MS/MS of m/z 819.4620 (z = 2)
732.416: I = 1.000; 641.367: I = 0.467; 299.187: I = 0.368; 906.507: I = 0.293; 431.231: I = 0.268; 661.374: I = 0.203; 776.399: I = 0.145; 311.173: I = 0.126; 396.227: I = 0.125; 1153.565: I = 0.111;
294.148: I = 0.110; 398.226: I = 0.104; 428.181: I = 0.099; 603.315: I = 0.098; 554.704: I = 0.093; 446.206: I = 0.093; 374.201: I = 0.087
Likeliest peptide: RAAPPPAAPPAPLGAGNL (90%)
Modifications: none
Explained intensity: 74%
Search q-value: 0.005
Protein match: AP-2 complex subunit alpha (Cadr_000012047, A0A5N4DQF3)
Position in protein: 668-685
Neutral mass: 1636.909 Da
Identified fragments: 299.187: b3+; 374.201: y4+; 396.227: internal PLGAG; 431.231: y5+; 641.367: y7+; 661.374: b7+; 732.416: b8+; 906.507: y10+

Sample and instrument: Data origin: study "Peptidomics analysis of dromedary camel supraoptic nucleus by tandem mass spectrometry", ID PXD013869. Organism: Camelus dromedarius. Sample conditions: run type: fraction series; material: supraoptic nucleus; setting: winter; extract: aqueous 2,5-dihydroxybenzoic acid extract, C18 HPLC fraction. Sample preparation did not include digestion with a protease. Spectra from impact HD.